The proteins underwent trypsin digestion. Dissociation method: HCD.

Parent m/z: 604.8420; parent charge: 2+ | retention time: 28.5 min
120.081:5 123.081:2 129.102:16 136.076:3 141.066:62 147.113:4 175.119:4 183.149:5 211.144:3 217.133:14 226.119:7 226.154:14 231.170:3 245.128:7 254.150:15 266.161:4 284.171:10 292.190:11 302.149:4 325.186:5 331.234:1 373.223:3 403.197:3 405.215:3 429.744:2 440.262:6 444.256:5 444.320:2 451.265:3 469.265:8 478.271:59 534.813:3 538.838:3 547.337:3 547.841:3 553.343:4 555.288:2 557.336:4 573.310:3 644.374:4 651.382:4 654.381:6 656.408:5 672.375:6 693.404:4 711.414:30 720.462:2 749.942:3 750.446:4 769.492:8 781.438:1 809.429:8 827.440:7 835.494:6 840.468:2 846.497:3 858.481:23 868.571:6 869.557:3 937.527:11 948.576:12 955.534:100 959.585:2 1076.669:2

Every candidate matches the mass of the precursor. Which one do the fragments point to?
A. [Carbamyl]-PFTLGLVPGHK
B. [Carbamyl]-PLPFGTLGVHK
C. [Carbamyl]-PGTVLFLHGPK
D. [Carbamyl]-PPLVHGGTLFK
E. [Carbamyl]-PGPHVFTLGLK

[Carbamyl]-PLPFGTLGVHK (B). In terms of matched b and y ions, the counts are 5 for A, 13 for B, 3 for C, 5 for D and 3 for E.

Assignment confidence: 99%
Peak identities: 955.53 y9, 141.07 b1, 478.27 y9 2+, 711.41 y7, 858.48 y8, 129.10 y1-H2O, 254.15 b2, 226.15 a2, 217.13 int PF-CO, 937.53 y9-H2O, 284.17 y2, 469.27 y9-H2O 2+, 245.13 int PF, 440.26 y4, 120.08 immonium F, 183.15 int LP-CO, 266.16 y2-H2O, 553.34 y5, 693.40 y7-H2O, 147.11 y1, 302.15 int PFG, 211.14 int LP, 403.20 int PFGT, 534.81 y10 2+, 429.74 y8 2+, 840.47 y8-H2O, 555.29 b5